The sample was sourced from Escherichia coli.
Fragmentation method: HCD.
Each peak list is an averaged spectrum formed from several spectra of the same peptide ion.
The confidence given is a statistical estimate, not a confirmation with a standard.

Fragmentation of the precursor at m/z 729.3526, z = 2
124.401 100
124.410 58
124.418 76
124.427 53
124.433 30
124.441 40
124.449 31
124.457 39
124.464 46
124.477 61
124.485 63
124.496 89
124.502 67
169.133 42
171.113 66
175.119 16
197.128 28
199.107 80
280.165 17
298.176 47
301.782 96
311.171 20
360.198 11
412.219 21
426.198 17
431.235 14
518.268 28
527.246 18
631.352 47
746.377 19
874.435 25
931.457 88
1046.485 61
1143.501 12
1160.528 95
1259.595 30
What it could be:
1. TPVNN[+0.9840]GGADLSAGQR (0.99)
Modified residues: deamidation on N5
Chemical formula: C58H96N20O24
Backbone bonds with an ion: 11 of 14
Ions assigned: PV-CO internal at 169.133; a2 at 171.113; y1 at 175.119; PV internal at 197.128; b2 at 199.107; b3-H2O at 280.165; b3 at 298.176; PVN internal at 311.171; y3 at 360.198; b4 at 412.219; PVNN[+0.9840] internal at 426.198; y4 at 431.235; y5 at 518.268; b5 at 527.246; y6 at 631.352; y7 at 746.377; y9 at 874.435; y10 at 931.457; y11 at 1046.485; y12-NH3 at 1143.501; y12 at 1160.528; y13 at 1259.595